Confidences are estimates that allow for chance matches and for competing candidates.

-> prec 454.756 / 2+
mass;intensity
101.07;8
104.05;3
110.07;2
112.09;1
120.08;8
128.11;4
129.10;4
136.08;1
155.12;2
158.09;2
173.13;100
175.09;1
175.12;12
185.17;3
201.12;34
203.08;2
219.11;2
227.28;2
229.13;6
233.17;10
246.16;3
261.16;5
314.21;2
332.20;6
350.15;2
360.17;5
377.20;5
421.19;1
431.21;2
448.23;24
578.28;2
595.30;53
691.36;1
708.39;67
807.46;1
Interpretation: TVIFAMAR - 99%
Mods: none | Molecular formula: C41H69N11O10S | Calculated monoisotopic mass: 907.4950 Da | Cleavages seen: 7 of 7 | Neutral mass: 907.497 Da | Residues the ladder does not order: none
Fragment assignments: 104.05 immonium M; 112.09 immonium R-NH3; 120.08 immonium F; 158.09 y1-NH3; 173.13 a2; 175.09 int(AM-CO); 175.12 y1; 201.12 b2; 203.08 int(AM); 219.11 int(FA); 229.13 y2-NH3; 233.17 int(IF-CO); 246.16 y2; 261.16 int(IF); 314.21 b3; 332.20 int(IFA); 350.15 int(FAM); 360.17 y3-NH3; 377.20 y3; 421.19 int(FAMA); 431.21 y4-NH3; 448.23 y4; 578.28 y5-NH3; 595.30 y5; 691.36 y6-NH3; 708.39 y6; 807.46 y7

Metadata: The digest was prepared with trypsin. Peptide fragmentation: HCD.